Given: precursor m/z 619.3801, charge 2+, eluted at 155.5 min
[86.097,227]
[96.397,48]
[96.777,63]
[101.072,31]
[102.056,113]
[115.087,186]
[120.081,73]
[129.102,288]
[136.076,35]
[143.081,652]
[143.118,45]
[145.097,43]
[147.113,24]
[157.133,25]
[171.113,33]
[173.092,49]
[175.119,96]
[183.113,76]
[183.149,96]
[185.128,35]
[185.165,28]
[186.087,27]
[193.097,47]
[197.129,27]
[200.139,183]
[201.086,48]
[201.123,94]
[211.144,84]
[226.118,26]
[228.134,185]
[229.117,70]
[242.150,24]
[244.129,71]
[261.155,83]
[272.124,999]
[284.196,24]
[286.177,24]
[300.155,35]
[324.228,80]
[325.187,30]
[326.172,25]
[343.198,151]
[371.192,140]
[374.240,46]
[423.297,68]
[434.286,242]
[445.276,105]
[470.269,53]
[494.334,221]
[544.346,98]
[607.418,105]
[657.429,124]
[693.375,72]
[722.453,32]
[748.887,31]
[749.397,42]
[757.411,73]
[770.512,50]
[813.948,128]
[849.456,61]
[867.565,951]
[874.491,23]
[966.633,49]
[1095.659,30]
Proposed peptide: AAEVPIIVAINK 50%; alternatively AAEVPLIVAINK 50%
Precursor neutral mass: 1236.746 Da
Identified fragments (top candidate):
m/z 86.097: imm(L/I)
m/z 102.056: imm(E)
m/z 115.087: a2
m/z 129.102: y1-H2O
m/z 143.081: b2
m/z 143.118: int VA-CO
m/z 147.113: y1
m/z 157.133: int AI-CO
m/z 171.113: int VA
m/z 173.092: int AE-CO
m/z 183.149: int PI-CO
m/z 185.128: int AI
m/z 197.129: int VP
m/z 200.139: int IN-CO
m/z 201.086: int AE
m/z 201.123: int EV-CO
m/z 211.144: int PI
m/z 228.134: int IN
m/z 229.117: int EV
m/z 244.129: a3
m/z 261.155: y2
m/z 272.124: b3
m/z 284.196: int IVA
m/z 300.155: int AEV
m/z 324.228: int PII
m/z 326.172: int EVP
m/z 343.198: a4
m/z 371.192: b4
m/z 374.240: y3
m/z 423.297: int VPII
m/z 434.286: y8++
m/z 445.276: y4
m/z 494.334: int PIIVA
m/z 544.346: y5
m/z 607.418: int PIIVAI
m/z 657.429: y6
m/z 770.512: y7
m/z 867.565: y8
m/z 966.633: y9

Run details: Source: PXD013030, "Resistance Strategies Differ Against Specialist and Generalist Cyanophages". Conditions of this sample: organism: Synechococcus; treatment: cyanophage infection. Cleaved with trypsin. Instrument used: Q Exactive. Fragmentation used: HCD.